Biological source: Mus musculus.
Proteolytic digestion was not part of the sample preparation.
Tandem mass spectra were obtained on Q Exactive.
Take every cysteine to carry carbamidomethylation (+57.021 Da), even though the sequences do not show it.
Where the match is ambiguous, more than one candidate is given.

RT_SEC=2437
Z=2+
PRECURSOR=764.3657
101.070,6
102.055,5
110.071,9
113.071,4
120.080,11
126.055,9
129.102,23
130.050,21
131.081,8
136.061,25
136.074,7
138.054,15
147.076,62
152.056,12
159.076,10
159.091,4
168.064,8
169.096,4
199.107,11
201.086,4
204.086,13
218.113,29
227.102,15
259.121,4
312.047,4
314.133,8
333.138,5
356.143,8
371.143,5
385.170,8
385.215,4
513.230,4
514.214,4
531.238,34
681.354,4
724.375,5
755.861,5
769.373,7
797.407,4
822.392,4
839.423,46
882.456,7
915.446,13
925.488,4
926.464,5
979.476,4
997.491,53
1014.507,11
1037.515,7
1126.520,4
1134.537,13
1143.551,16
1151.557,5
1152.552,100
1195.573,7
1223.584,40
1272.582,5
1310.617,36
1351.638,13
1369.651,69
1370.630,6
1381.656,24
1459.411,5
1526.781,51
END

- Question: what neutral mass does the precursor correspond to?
  Taking the proton mass 1.00728 off the m/z and then multiplying by 2 gives 1526.717 Da.

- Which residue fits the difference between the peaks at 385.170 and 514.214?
  Observed 129.044, residue mass 129.043, matched to glutamate (E).

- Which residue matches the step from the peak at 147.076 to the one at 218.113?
  Gap of 71.037 observed, consistent with residue mass 71.037 for alanine (A).

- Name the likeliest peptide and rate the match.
  GTPEEVRLDPTDAQ
Assignment confidence: 99%

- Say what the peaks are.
  immonium Q = 101.07, immonium E = 102.06, y1-NH3+ = 130.05, a2+ = 131.08, y1+ = 147.08, b2+ = 159.08, int(TP) = 199.11, y2-NH3+ = 201.09, y2+ = 218.11, int(PE) = 227.10, int(DPT) = 314.13, y3+ = 333.14, int(PEE) = 356.14, b4+ = 385.17, int(EVR) = 385.22, y5-H2O+ = 513.23, b5+ = 514.21, y5+ = 531.24, prec-NH3++ = 755.86, b7+ = 769.37, b8+ = 882.46, y8+ = 915.45, b9-H2O+ = 979.48, b9+ = 997.49, y9+ = 1014.51, y10-NH3+ = 1126.52, y10+ = 1143.55, b11+ = 1195.57, y11+ = 1272.58, b12+ = 1310.62, y12-H2O+ = 1351.64, y12+ = 1369.65, b13+ = 1381.66